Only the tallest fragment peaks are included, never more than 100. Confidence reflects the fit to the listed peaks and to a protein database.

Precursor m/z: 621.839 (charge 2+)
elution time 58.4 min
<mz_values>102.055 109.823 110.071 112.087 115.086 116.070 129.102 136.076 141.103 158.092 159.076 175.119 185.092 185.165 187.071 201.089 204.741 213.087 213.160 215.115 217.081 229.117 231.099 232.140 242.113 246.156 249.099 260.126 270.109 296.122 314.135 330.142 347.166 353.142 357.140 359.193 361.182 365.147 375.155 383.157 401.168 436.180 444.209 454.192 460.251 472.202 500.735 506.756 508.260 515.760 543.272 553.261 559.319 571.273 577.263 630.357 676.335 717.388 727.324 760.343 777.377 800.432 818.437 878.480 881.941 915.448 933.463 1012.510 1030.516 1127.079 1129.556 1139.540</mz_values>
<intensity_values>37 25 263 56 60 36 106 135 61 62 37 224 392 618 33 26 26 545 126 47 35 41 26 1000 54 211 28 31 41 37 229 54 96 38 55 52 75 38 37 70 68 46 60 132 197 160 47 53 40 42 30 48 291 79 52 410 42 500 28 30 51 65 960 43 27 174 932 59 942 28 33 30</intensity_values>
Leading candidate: IVPDTSAVIDGR - 0.99
Modified residues: none | Formula: C53H91N15O19 | Matched intensity: 80% | Neutral mass: 1241.663 Da | Residues the ladder does not order: I1-V2
Annotation: 175.12 = y1+; 232.14 = y2+; 347.17 = y3+; 460.25 = y4+; 559.32 = y5+; 630.36 = y6+; 717.39 = y7+; 818.44 = y8+; 933.46 = y9+; 1030.52 = y10+; 515.76 = y10++; 213.16 = b2+; 158.09 = y1-NH3+; 215.12 = y2-NH3+; 330.14 = y3-NH3+; 800.43 = y8-H2O+; 915.45 = y9-H2O+; 1012.51 = y10-H2O+; 506.76 = y10-H2O++; 185.17 = a2+; 159.08 = int(SA); 185.09 = int(PD-CO); 213.09 = int(PD); 217.08 = int(DT); 229.12 = int(ID); 242.11 = int(TSA-H2O); 260.13 = int(TSA); 296.12 = int(PDT-H2O); 314.14 = int(PDT); 359.19 = int(TSAV); 401.17 = int(PDTS); 472.20 = int(PDTSA); 571.27 = int(PDTSAV); 112.09 = immonium R-NH3

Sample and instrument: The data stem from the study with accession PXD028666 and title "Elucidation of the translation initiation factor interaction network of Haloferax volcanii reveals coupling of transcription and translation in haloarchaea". The sample was sourced from Haloferax volcanii. Sample details: material: cytoplasmic extract, nickel affinity eluate; extract: His6-tag co-affinity isolation, tryptic digest. Protein digestion was performed with trypsin. The instrument in this experiment was LTQ Orbitrap Velos; ions were fragmented by HCD.